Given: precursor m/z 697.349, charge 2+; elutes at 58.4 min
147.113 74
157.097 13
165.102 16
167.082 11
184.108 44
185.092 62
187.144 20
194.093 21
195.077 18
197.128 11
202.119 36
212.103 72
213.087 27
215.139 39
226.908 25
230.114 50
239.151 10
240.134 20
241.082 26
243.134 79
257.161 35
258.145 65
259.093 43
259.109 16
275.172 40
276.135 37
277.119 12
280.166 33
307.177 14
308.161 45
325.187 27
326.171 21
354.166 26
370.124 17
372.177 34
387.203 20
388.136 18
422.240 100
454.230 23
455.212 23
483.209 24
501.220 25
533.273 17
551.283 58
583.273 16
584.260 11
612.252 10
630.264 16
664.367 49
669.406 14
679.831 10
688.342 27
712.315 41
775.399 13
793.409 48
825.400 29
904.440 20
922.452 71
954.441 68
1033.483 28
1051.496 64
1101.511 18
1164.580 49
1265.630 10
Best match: QTLEEELEFQK (99%)
Modified residues: none
Elemental formula: C61H96N14O23
Monoisotopic mass: 1392.6773 Da
Matched intensity: 79%
Observed mass: 1392.683 Da
Residues whose order the peaks leave open: none
Explained peaks: {"147.11": "y(1) +K", "275.17": "y(2) +Q", "422.24": "y(3) +F", "551.28": "y(4) +E", "664.37": "y(5) +L", "793.41": "y(6) +E", "922.45": "y(7) +E", "1051.50": "y(8) +E", "1164.58": "y(9) +L", "1265.63": "y(10) +T", "230.11": "b(2) +QT", "257.16": "y(2)-H2O", "258.15": "y(2)-NH3", "533.27": "y(4)-H2O", "775.40": "y(6)-H2O", "904.44": "y(7)-H2O", "1033.48": "y(8)-H2O", "212.10": "b(2)-H2O", "213.09": "b(2)-NH3", "325.19": "b(3)-H2O", "326.17": "b(3)-NH3", "454.23": "b(4)-H2O", "455.21": "b(4)-NH3", "583.27": "b(5)-H2O", "584.26": "b(5)-NH3", "712.32": "b(6)-H2O", "825.40": "b(7)-H2O", "954.44": "b(8)-H2O", "1101.51": "b(9)-H2O", "202.12": "a(2)", "688.34": "precursor-H2O++", "187.14": "internal TL-CO", "197.13": "internal TL-H2O", "215.14": "internal TL", "241.08": "internal EE-H2O", "243.13": "internal LE", "259.09": "internal EE", "259.11": "internal EF-H2O", "276.14": "internal FQ", "277.12": "internal EF", "354.17": "internal LEE-H2O", "370.12": "internal EEE-H2O", "372.18": "internal LEE", "388.14": "internal EEE", "501.22": "internal LEEE"}

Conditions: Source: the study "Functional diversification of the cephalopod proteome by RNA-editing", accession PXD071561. Source organism: Doryteuthis pealeii. The study examines how extensive ADAR-mediated RNA editing in the squid Doryteuthis pealeii diversifies its proteome. Recoded peptides were measured by quantitative proteomics, together with acetylation, ADP-ribosylation and ubiquitin enrichments and matching abundance runs, to assess effects on protein stability, localization, modifications and activity. The sample was digested using trypsin. Measured on Orbitrap Exploris 480 (HCD).